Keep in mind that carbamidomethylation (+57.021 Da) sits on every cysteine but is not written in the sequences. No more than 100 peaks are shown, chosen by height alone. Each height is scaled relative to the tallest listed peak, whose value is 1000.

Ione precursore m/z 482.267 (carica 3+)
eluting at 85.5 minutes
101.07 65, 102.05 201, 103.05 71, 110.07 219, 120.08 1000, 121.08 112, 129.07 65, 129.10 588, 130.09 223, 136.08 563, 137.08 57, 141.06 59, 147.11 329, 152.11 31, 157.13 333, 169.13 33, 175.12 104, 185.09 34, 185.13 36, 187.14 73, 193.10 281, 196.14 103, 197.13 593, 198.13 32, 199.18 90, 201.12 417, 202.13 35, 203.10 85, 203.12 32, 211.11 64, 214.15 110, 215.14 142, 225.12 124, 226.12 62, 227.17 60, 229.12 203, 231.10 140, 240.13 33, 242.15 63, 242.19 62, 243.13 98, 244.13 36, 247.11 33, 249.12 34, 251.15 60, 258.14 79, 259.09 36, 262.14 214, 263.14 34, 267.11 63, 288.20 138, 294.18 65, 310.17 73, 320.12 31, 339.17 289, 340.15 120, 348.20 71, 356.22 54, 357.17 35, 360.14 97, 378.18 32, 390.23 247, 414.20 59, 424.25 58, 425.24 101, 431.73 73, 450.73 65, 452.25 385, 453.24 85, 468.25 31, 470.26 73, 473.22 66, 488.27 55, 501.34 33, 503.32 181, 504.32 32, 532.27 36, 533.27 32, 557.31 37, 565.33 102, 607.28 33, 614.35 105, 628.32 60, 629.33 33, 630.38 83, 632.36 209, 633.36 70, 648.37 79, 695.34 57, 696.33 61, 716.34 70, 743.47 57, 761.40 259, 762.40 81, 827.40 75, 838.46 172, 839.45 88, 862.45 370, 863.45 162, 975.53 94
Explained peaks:
147.11,y1
262.14,y2
390.23,y3
503.32,y4
632.36,y5
761.40,y6
862.45,y7
431.73,y7²⁺
975.53,y8
488.27,y8²⁺
242.15,b2
357.17,b3
470.26,b4
129.10,y1-H2O
130.09,y1-NH3
244.13,y2-H2O
614.35,y5-H2O
225.12,b2-NH3
339.17,b3-H2O
340.15,b3-NH3
452.25,b4-H2O
565.33,b5-H2O
101.07,a1
214.15,a2
360.14,internal-TEE
473.22,internal-LTEE
102.05,Imm-E
263.14,y2+i
504.32,y4+i
633.36,y5+i
762.40,y6+i
863.45,y7+i
Suggested sequence: QLDLLTEEIKDK [firm]
Calculated monoisotopic mass: 1443.7821 Da
Matched intensity: 40%
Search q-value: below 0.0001
Protein: MFN2 (MEDL_27245, A0A8S3RX23)
Protein positions: 408-419
Taxon: Mytilus edulis

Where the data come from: Sample origin: Mytilus edulis. Digestion of the proteins employed trypsin. Measurements were performed with Q Exactive as the instrument.